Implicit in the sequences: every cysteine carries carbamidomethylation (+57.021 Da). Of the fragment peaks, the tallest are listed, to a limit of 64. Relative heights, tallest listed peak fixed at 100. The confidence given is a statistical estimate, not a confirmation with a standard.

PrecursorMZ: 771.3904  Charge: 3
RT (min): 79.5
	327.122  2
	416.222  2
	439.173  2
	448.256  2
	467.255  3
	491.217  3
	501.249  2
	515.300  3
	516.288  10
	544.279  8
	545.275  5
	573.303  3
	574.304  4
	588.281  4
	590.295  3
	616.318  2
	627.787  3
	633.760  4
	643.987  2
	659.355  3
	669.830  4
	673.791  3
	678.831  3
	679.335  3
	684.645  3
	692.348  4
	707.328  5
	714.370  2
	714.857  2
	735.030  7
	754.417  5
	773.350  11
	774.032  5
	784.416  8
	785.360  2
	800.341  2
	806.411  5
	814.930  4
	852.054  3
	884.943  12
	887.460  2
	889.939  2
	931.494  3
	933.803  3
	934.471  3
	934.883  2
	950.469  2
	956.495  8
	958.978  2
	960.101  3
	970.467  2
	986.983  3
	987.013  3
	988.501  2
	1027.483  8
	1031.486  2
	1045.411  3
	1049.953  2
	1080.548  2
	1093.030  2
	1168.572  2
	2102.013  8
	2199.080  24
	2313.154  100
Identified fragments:
y6: 784.416
y7 +F: 931.494
y11²⁺: 678.831
y12²⁺ +A: 714.370
y15²⁺ +PLM: 884.943
y17²⁺ +GF: 986.983
y18 +E: 2102.013
y19 +P: 2199.080
b5: 544.279
b7 +PL: 754.417
b9 +MA: 956.495
b11 +PD: 1168.572
y11-H2O²⁺: 669.830
y11²⁺ iso1: 679.335
Leading candidate: LPEGFPLMAPDNVFCHLNLK (very strong, 99%)
Mods: only the fixed ones
Calculated mass: 2311.1493 Da
Share of listed intensity explained: 26%
Bond coverage: 10 of 19
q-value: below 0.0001
Taxon: Flavobacterium johnsoniae
Measured neutral mass: 2311.149 Da

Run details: Species sampled: Flavobacterium johnsoniae. The sample: medium: CYE medium. The enzyme used for digestion was trypsin. Instrument of acquisition: timsTOF Pro.